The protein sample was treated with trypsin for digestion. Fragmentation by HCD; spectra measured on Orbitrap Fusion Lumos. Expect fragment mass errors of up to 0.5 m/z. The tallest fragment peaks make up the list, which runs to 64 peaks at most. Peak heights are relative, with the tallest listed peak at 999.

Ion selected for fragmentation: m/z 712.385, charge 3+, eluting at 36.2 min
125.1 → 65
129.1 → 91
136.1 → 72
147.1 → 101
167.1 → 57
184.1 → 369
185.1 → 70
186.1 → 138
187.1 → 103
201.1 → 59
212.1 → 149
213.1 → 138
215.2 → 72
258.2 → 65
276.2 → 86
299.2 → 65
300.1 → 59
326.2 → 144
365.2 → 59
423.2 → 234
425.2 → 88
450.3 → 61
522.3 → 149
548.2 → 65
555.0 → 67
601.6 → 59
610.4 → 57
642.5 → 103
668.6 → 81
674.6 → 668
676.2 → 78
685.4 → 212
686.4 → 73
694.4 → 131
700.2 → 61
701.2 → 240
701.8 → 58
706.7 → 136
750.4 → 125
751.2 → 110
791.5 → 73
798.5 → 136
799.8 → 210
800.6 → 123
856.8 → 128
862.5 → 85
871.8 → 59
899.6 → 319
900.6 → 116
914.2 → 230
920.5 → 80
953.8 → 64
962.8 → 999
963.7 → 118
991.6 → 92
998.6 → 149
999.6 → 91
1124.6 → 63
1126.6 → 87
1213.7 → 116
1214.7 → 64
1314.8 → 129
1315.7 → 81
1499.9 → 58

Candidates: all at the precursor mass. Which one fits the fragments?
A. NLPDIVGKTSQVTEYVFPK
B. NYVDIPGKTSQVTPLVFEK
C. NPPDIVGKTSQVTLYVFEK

NPPDIVGKTSQVTLYVFEK, option C. For the b and y ions, the match counts are 2 for A, 7 for B and 19 for C.

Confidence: very high
Ion assignments: 129.1 y1-H2O, 136.1 imm(Y), 147.1 y1, 184.1 a2, 212.1 b2, 258.2 y2-H2O, 276.2 y2, 423.2 y3, 450.3 y7++, 522.3 y4, 555.0 y9-H2O++, 642.5 y17+++, 674.6 y18+++, 685.4 y5, 686.4 y5 isotope, 706.7 parent-H2O+++, 750.4 y13++, 798.5 y6, 799.8 y14++, 856.8 y15++ or b16++, 899.6 y7, 900.6 y7 isotope, 914.2 y16++, 953.8 y17-H2O++, 962.8 y17++, 991.6 b10-H2O, 998.6 y8, 999.6 y8 isotope, 1126.6 y9, 1213.7 y10, 1214.7 y10 isotope, 1314.8 y11, 1315.7 y11 isotope, 1499.9 y13